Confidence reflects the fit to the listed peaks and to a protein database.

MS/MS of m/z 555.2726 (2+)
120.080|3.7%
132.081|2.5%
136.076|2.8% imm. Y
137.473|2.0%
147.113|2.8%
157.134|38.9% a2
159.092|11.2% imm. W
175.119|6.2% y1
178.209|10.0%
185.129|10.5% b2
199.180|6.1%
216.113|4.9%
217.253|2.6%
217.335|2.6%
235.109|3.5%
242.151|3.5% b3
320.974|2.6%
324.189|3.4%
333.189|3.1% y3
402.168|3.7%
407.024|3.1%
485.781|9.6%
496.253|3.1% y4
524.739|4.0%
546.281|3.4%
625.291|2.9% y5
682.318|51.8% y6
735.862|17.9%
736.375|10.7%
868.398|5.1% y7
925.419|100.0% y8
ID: AIGWGEYGTR
Match confidence: 0.99
Lower-ranked matches: n/a
Chemical formula: C50H72N14O15; Theoretical neutral mass: 1108.5302 Da; Precursor error: +0.4 ppm; Cleavages seen: 7 of 9; Measured neutral mass: 1108.531 Da; Order not fixed by the main ion series: A1-I2, G8-T9

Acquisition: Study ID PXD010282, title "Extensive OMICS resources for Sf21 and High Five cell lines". Species listed for the study: Spodoptera frugiperda and Trichoplusia ni. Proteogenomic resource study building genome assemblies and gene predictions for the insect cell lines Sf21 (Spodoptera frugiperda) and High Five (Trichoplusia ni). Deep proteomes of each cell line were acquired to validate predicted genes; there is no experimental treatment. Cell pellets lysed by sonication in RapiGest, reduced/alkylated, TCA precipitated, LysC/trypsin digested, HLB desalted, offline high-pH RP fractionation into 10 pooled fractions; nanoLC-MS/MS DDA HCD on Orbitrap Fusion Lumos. Sample conditions: strain: High Five; material: cells; extract: tryptic peptides, high pH reversed-phase prefractionated; method: MaxQuant Andromeda peak list, HCD FTMS. Protease used: trypsin. These are deconvoluted peaks, so an ion of higher charge, the precursor included, can appear at its 1+ m/z.